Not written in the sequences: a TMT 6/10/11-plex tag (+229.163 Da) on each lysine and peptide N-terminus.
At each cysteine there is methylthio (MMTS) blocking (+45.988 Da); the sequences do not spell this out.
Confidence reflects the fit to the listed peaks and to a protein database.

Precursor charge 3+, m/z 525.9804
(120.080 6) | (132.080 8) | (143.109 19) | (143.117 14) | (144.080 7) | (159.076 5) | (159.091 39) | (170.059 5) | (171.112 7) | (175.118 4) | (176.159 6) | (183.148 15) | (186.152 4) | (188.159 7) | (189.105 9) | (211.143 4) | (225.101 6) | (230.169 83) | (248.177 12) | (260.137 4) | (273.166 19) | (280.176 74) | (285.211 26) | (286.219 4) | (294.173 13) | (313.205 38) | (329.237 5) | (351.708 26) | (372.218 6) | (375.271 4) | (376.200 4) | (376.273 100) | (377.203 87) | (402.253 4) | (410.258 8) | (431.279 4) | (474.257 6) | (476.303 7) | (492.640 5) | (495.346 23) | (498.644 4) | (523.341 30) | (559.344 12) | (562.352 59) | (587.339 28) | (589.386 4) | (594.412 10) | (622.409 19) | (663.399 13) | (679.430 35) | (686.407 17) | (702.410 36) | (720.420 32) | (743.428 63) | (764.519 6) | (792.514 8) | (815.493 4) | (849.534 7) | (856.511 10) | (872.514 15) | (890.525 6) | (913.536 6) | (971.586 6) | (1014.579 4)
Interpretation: M[+15.9949]PLVGLGTWK
P(correct): 0.50
Other contenders: M[+15.9949]PIVGLGTWK, 0.50
The sequence fits with Ile and with Leu.
Precursor neutral mass: 1574.919 Da
Matched peaks under the best match: 143.12 (GL-CO internal), 159.08 (GT internal), 159.09 (imm(W)), 171.11 (GL internal), 183.15 (PL-CO internal), 211.14 (PL internal), 230.17 (cleaved tag), 273.17 (y2-NH3++), 351.71 (y4-H2O++), 376.27 (y1), 377.20 (b1), 410.26 (b2-CH4SO), 474.26 (b2), 523.34 (b3-CH4SO), 559.34 (a3), 562.35 (y2), 587.34 (b3), 622.41 (b4-CH4SO), 663.40 (y3), 679.43 (b5-CH4SO), 686.41 (b4), 702.41 (y4-H2O), 720.42 (y4), 743.43 (b5), 792.51 (b6-CH4SO), 815.49 (y5-H2O), 849.53 (b7-CH4SO), 856.51 (b6), 872.51 (y6-H2O), 890.53 (y6), 913.54 (b7), 971.59 (y7-H2O), 1014.58 (b8)

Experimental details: Species in the dataset: Mus musculus and Rattus norvegicus. Proteolysis was carried out with trypsin. MS used: Q Exactive HF.